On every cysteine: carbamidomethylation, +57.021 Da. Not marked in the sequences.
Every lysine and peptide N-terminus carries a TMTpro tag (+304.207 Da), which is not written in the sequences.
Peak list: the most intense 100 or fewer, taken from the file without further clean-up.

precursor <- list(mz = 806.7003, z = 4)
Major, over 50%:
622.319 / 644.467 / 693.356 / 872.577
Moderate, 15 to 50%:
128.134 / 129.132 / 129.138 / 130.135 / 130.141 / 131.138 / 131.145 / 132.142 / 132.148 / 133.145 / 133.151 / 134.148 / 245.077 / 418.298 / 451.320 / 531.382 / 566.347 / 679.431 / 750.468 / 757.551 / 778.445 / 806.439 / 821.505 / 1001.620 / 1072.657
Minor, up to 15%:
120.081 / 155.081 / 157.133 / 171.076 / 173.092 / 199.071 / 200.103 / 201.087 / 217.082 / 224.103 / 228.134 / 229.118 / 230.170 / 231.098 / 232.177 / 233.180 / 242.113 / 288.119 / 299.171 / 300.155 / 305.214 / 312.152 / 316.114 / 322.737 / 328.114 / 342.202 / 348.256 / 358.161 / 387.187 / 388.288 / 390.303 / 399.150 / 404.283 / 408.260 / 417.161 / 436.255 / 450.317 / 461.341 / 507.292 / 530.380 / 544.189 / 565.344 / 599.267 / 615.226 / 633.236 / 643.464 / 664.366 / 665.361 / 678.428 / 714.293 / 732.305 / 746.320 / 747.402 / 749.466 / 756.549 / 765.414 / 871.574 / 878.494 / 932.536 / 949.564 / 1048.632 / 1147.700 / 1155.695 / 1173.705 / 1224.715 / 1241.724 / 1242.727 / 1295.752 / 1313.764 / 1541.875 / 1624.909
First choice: ILLLDEATSALDTESEAVVQAALDK (confidence 99%)
PTMs: only the fixed ones; Elemental formula: C129[13C]14H241N29[15N]4O49; Theoretical neutral mass: 3222.7732 Da; Matched intensity: 68%; Bond coverage: 16 of 24; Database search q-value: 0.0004; Neutral mass: 3222.772 Da; Order not fixed by the main ion series: S9-A17
Explained peaks:
451.320: y1
566.347: y2
679.431: y3
750.468: y4
821.505: y5
949.564: y6
1048.632: y7
1147.700: y8
418.298: b1
531.382: b2
644.467: b3
757.551: b4
872.577: b5
1001.620: b6
1072.657: b7
1173.705: b8
932.536: y6-NH3
565.344: y8-H2O²⁺
1155.695: b8-H2O
1313.764: b10-H2O
1541.875: b12-H2O
390.303: a1
155.081: internal AT-H2O
173.092: internal AT
199.071: internal DT-H2O
200.103: internal QA
201.087: internal EA
217.082: internal DT
228.134: internal VQ
229.118: internal LD
231.098: internal TE
245.077: internal DE
288.119: internal SEA
299.171: internal VQA
300.155: internal ALD
316.114: internal DEA
342.202: internal LLD
358.161: internal LDE
387.187: internal SALD
417.161: internal DEAT
305.214: cleaved tag
128.134: reporter ion
129.132: reporter ion
129.138: reporter ion
130.135: reporter ion
130.141: reporter ion
131.138: reporter ion
131.145: reporter ion
132.142: reporter ion
132.148: reporter ion
133.145: reporter ion
133.151: reporter ion
134.148: reporter ion

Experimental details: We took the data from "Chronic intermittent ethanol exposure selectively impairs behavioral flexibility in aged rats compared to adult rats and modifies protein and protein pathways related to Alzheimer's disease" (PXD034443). The sample originates from Rattus norvegicus. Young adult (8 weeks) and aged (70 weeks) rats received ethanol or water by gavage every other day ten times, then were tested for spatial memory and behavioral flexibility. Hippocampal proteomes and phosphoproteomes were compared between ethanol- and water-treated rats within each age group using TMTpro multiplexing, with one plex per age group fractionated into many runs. Proteins were cut into peptides with trypsin. Mass spectrometer used: Q Exactive HF.